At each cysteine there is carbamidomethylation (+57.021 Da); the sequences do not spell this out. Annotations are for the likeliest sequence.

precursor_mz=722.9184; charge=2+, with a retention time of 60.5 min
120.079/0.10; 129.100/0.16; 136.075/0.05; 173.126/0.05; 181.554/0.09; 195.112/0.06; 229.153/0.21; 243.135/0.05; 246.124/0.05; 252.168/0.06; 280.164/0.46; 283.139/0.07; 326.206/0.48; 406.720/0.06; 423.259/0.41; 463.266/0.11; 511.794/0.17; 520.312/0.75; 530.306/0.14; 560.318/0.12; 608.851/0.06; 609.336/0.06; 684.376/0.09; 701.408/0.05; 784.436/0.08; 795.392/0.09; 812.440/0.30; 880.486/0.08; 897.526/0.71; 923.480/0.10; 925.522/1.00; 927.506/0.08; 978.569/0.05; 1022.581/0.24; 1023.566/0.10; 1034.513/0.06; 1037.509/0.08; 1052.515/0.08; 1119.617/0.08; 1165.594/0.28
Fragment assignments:
mz,ion
229.153,y2+ +PL
326.206,y3+ +P
423.259,y4+ +P
520.312,y5+ +P
530.306,b4+
684.376,b6+ +PG
812.440,b7+ +Q
406.720,b7++
925.522,b8+ +L
463.266,b8++
1022.581,b9+ +P
511.794,b9++
1119.617,b10+ +P
560.318,b10++
608.851,b11++ +P
897.526,a8+
195.112,internal PP
283.139,internal PGQ
136.075,Imm-Y
Best hit: RPYLPGQLPPPPL [0.99]
Modifications: none
Elemental formula: C70H109N17O16
Matched intensity: 70%
Bond coverage: 7 of 12
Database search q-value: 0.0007
Source protein: Opiorphin prepropeptide (OPRPN, Q99935)
Taxon: Homo sapiens
Precursor neutral mass: 1443.822 Da
Stretches of unproven order: R1-L4, P5-G6, P12-L13

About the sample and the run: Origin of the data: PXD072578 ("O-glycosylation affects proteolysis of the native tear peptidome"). The sample comes from Homo sapiens. Endogenous (native) tear fluid peptides were profiled to characterise circulating O-glycopeptides and how O-glycan proximity affects proteolytic cleavage. Tear fluid from two individual donors and one pooled sample was analysed label-free without enzymatic digestion. The sample: material: tear fluid; extract: endogenous peptides (10 kDa filtrate). No protease digestion was performed before the peptides were measured. Instrument used: Orbitrap Eclipse. Fragmentation used: HCD.